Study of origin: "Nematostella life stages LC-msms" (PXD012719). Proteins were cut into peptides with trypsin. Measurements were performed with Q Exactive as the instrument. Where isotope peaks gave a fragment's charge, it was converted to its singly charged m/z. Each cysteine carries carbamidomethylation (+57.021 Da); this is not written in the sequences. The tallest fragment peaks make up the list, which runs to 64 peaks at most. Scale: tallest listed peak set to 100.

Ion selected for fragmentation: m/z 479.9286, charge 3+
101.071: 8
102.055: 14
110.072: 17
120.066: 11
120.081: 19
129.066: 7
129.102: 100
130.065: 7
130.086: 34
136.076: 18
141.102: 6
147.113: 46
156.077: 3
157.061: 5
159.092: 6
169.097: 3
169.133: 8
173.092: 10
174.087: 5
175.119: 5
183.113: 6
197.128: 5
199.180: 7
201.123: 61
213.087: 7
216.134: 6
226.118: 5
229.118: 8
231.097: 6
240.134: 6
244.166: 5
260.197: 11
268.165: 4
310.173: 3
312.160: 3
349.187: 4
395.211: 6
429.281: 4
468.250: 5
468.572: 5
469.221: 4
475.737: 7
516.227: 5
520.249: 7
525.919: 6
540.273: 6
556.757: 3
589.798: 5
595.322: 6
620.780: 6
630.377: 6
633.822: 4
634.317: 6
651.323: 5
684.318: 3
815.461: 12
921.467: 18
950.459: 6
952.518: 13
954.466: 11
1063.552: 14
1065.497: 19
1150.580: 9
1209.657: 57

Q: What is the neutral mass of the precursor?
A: With 1.00728 as the proton mass, (m/z − 1.00728) × 3 = 1436.764 Da.

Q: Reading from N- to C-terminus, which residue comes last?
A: K, lysine.

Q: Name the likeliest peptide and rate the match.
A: DLKEHGQEQLLK, probability 0.99

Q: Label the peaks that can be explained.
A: 101.071 is imm. Q, 102.055 is imm. E, 110.072 is imm. H, 129.102 is y_1-H2O+, 130.086 is y_1-NH3+, 147.113 is y_1+, 201.123 is a_2+, 229.118 is b_2+, 260.197 is y_2+, 312.160 is b_5++, 469.221 is b_8++, 589.798 is b_10++, 630.377 is y_5+, 815.461 is y_7+, 952.518 is y_8+, 1063.552 is y_9-H2O+, 1065.497 is b_9+, 1209.657 is y_10+

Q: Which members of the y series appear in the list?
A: y1, y2, y5, y7, y8 and y10.